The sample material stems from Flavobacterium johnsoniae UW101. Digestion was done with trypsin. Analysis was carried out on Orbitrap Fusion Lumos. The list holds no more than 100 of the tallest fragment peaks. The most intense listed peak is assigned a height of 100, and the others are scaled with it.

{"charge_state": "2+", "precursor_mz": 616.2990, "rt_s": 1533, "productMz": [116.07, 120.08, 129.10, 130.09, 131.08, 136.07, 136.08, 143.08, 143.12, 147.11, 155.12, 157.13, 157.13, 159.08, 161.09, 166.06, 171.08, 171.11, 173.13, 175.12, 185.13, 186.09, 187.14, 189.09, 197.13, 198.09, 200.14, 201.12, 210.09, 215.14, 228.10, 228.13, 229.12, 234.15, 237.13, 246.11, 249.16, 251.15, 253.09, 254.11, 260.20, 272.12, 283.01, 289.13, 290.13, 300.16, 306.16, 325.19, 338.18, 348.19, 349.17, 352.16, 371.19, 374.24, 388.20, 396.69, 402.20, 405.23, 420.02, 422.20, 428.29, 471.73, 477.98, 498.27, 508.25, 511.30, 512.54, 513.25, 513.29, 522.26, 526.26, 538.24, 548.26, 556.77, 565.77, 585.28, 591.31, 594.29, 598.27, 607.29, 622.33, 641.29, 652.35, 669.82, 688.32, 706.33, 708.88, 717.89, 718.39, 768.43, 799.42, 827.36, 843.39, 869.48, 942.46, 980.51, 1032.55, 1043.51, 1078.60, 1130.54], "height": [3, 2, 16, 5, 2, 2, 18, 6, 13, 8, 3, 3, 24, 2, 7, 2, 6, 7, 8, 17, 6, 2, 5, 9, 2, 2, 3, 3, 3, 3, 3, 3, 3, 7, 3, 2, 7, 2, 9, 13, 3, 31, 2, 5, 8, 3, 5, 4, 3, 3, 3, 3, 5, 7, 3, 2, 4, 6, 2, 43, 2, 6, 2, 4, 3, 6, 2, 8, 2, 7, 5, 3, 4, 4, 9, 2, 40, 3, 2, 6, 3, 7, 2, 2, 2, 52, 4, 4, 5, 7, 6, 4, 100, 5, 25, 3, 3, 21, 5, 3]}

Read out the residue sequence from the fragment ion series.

Precursor m/z = 616.2990, charge = 2+, neutral mass = 1230.583 Da.

y ions: C-terminus first, starting mass water plus a proton (19.018):
y1 175.12: +156.10 = R
y2 306.16: +131.04 = M
y3 405.23: +99.07 = V
y4 591.31: +186.08 = W
y5 706.33: +115.02 = D
y6 843.39: +137.06 = H
y7 942.46: +99.07 = V
y8 1043.51: +101.05 = T
y9 1130.54: +87.03 = S
Subtract the last y ion from the whole peptide (MH+): 101.05 = T

In the b series, reading runs from the N-terminus and begins at a proton (1.007):
b2 189.09: +188.08 = a mass that would fit S + T
b3 290.13: +101.04 = T
b5 526.26: +236.13 = a mass that would fit H + V
b6 641.29: +115.03 = D
b7 827.36: +186.07 = W
Between the last b ion and the whole peptide (MH+ - H2O): 386.22 = a stretch of undetermined residues

The peptide comes out as TSTVHDWVMR, calculated mass 1230.582 Da.

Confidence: 99%
Identified fragments: 175.12 = y1 +R; 306.16 = y2 +M; 405.23 = y3 +V; 591.31 = y4 +W; 706.33 = y5 +D; 843.39 = y6 +H; 422.20 = y6(2+); 942.46 = y7 +V; 471.73 = y7(2+); 1043.51 = y8 +T; 522.26 = y8(2+); 1130.54 = y9 +S; 565.77 = y9(2+); 189.09 = b2 +TS; 290.13 = b3 +T; 526.26 = b5 +VH; 641.29 = b6 +D; 827.36 = b7 +W; 289.13 = y2-17; 388.20 = y3-17; 513.25 = y8-18(2+); 556.77 = y9-18(2+); 171.08 = b2-18; 272.12 = b3-18; 371.19 = b4-18; 508.25 = b5-18; 161.09 = a2; 498.27 = a5; 607.29 = precursor-18(2+); 173.13 = internal TV-28; 201.12 = internal TV; 237.13 = internal VH; 253.09 = internal HD; 338.18 = internal TVH; 352.16 = internal VHD; 538.24 = internal VHDW